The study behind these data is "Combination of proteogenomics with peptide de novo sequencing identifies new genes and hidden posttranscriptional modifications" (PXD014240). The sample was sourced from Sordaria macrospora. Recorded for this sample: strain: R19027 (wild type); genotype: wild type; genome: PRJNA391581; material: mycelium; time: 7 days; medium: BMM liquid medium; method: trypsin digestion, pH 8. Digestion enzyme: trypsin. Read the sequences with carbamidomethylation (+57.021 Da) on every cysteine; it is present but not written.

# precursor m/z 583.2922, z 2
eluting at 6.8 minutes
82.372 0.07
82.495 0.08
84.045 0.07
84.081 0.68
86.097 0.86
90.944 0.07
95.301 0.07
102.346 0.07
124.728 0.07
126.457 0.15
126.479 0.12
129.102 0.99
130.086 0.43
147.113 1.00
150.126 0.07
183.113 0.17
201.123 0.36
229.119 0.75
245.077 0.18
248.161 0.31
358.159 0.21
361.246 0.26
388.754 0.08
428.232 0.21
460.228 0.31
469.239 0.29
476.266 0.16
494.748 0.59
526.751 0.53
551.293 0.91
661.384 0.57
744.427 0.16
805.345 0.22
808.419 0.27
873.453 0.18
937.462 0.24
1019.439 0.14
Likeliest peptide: LDEM[Oxidation]GKDLTK [near certain, 99%]
Elemental formula: C48H84N12O19S; Error: +0.2 ppm; Matched intensity: 87%; Protein match: Nucleoporin NSP1 (SMACR_00627, A0A8S8ZWC7); Residues: 587-596; Species: Sordaria macrospora; Observed mass: 1164.570 Da
Assigned peaks: imm(E-H2O) at 84.05 | imm(K-NH3) at 84.08 | imm(L/I) at 86.10 | y(1)-H2O at 129.10 | y(1)-NH3 at 130.09 | y(1) at 147.11 | a(2) at 201.12 | b(2) at 229.12 | int. DE at 245.08 | y(2) at 248.16 | b(3) at 358.16 | y(3) at 361.25 | y(8)-H2O++ at 460.23 | y(8)++ at 469.24 | y(4) at 476.27 | y(9)-CH4SO++ at 494.75 | y(9)++ at 526.75 | p-CH4SO++ at 551.29 | y(6) at 661.38 | y(7)-CH4SO at 744.43 | b(7) at 805.35 | y(7) at 808.42 | y(8) at 937.46